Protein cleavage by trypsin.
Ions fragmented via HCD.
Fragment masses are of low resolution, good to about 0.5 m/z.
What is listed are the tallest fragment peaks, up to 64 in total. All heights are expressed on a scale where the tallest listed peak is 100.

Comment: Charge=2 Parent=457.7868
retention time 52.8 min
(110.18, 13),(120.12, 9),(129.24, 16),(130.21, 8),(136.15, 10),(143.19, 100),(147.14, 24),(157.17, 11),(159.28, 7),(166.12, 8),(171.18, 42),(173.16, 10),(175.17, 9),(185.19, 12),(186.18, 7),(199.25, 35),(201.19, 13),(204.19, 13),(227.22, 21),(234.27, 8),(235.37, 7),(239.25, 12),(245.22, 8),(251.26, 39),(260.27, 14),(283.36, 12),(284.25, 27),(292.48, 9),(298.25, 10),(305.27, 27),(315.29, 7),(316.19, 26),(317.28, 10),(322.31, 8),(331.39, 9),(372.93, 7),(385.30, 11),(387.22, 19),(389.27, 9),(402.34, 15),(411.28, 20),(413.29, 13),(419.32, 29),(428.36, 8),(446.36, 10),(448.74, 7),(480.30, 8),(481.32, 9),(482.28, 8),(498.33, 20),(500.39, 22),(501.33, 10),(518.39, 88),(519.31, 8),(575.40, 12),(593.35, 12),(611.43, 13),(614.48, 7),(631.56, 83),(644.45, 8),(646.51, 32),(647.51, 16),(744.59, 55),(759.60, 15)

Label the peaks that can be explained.
147.14: y1 | 204.19: y2 | 305.27: y3 | 419.32: y4 | 518.39: y5 | 631.56: y6 | 744.59: y7 | 372.93: y7^2 | 171.18: b2 | 284.25: b3 | 500.39: y5-18 | 614.48: y6-17 | 143.19: a2 | 519.31: y5 iso1

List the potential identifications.
GLLIVNTGK
Probability correct: 0.99
Not ruled out: none